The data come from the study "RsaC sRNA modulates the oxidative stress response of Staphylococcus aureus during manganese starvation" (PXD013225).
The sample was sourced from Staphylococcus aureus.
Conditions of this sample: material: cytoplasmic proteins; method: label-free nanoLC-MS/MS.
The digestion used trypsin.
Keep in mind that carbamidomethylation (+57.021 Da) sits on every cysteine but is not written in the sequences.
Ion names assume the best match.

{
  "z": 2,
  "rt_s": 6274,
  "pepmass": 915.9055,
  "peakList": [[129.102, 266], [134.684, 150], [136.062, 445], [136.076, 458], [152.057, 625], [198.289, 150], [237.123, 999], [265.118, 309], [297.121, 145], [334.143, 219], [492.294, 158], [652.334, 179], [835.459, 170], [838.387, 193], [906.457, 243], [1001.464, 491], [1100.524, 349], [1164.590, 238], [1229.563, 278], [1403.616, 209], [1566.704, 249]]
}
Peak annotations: 129.102: y1-H2O+, 136.076: imm Y, 237.123: a2+, 265.118: b2+, 334.143: b3-H2O+, 652.334: y5+, 838.387: y7+, 1001.464: y8+, 1100.524: y9+, 1229.563: y10+, 1566.704: y13+
Peptide call: TYSSYEVYDAQFTEK
Conf.: high
Molecular formula: C83H115N17O30
Mass error: -1.7 ppm
Share of listed intensity explained: 61%
Backbone bonds with an ion: 6 of 14
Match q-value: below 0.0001
Source protein: Putative universal stress protein SAV1710 (SAV1710, Q99TF3)
Residues: 45-59
Protein's organism: Staphylococcus aureus
Observed mass: 1829.796 Da